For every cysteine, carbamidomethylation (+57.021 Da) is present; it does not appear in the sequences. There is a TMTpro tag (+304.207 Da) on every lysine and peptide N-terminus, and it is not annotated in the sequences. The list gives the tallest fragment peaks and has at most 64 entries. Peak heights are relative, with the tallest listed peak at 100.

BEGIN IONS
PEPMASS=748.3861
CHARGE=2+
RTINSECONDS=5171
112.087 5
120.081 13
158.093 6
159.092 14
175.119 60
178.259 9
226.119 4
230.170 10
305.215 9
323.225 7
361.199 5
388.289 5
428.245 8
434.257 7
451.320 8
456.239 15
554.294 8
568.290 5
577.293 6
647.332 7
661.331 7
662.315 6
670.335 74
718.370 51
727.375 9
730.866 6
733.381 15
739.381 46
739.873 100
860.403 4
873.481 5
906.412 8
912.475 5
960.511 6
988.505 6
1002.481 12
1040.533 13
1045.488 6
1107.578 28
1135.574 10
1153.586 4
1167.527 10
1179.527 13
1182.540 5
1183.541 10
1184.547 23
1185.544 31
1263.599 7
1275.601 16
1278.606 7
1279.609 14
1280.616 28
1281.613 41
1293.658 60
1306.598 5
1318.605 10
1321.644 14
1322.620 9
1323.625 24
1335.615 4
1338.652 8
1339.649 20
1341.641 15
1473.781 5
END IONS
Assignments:
175.119,y1 +R
361.199,y2 +W
912.475,y7
1040.533,y8 +Q
456.239,b1 +E(+21.98)
988.505,b6
1135.574,b7 +F
1321.644,b8 +W
158.093,y1-NH3
577.293,y4-H2O
428.245,a1
960.511,a6
1107.578,a7
1293.658,a8
739.381,precursor-H2O++
739.873,precursor-NH3++
112.087,imm. R-NH3
120.081,imm. F
159.092,imm. W
305.215,whole tag
Likeliest peptide: EQGFLSFWR and a sodium ion in place of a proton (+21.982 Da), position not fixed by the fragments
Confidence: 90%
Not ruled out: none in contention

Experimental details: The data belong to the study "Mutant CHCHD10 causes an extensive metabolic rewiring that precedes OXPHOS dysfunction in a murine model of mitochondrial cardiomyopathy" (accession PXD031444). Origin (species): Mus musculus. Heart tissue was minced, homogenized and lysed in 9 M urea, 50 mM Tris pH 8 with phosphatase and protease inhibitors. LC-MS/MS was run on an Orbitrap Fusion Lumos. Sample conditions: material: heart. Protease used: trypsin. The measurements used Orbitrap Fusion Lumos as the mass spectrometer and HCD for fragmentation.